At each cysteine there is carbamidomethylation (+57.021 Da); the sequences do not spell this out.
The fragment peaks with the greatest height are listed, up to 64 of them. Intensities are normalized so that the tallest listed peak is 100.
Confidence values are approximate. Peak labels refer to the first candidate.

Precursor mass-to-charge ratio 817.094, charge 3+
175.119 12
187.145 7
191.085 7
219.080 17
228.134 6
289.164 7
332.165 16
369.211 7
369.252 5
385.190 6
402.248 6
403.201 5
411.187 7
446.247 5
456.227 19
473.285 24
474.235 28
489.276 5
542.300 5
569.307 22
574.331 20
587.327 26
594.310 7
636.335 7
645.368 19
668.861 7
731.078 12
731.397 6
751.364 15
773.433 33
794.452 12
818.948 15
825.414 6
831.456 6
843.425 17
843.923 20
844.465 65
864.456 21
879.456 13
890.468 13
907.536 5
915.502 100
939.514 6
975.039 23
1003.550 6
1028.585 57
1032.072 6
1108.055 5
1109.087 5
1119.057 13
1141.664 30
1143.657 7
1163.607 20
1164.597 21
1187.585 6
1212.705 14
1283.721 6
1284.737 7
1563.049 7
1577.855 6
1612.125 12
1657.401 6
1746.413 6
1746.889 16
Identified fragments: 175.119 (y1+), 191.085 (internal SM-CO), 219.080 (internal SM), 228.134 (internal LN), 289.164 (y2+), 332.165 (internal SML), 369.252 (internal LAAL), 402.248 (y3+), 403.201 (internal SMLA), 473.285 (y4+), 574.331 (y5+), 645.368 (y6+), 773.433 (y7+), 844.465 (y8+), 915.502 (y9+), 1028.585 (y10+), 1141.664 (y11+), 1212.705 (y12+)
Matches:
1) [+42.0106]-CAPGPPGRSMLAALIAAQATALNR, fairly confident, 90%
PTMs: acetylation on the N-terminus; Chemical formula: C104H177N33O31S2; Species: Homo sapiens; Order not shown by the fragments: C1-A12

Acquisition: Organism of origin: Homo sapiens. Experimental condition: method: label-free. The experiment used HCD for fragmentation.